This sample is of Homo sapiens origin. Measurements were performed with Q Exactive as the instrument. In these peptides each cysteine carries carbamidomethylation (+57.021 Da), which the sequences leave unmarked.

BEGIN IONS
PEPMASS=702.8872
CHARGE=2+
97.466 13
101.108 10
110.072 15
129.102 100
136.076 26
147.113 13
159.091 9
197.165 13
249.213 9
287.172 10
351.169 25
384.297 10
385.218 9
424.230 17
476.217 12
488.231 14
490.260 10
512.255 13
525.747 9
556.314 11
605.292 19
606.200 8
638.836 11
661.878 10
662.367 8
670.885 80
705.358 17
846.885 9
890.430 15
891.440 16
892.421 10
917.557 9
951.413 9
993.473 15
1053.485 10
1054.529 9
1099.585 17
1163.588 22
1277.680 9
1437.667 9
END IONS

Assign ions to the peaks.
[(101.108, "a1"), (110.072, "immonium H"), (129.102, "y1-H2O"), (136.076, "immonium Y"), (147.113, "y1"), (287.172, "y3-CH4SO"), (351.169, "y3"), (424.230, "y4-CH4SO"), (488.231, "y4"), (556.314, "b11++"), (638.836, "y12++"), (670.885, "prec-CH4SO++"), (917.557, "b9"), (993.473, "y9"), (1099.585, "y11-CH4SO"), (1163.588, "y11")]

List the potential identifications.
KLGLGTAYIHGM(+15.99)K (very strong)

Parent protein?
Dolichol-phosphate mannosyltransferase subunit 1 (DPM1, O60762), residues 95 to 107.

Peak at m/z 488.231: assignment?
m/z 488.231: y4, the last 4 residues (HGMK), charge 1+.

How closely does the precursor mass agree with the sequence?
By calculation the m/z is 702.8870, which means an error of +0.2 ppm.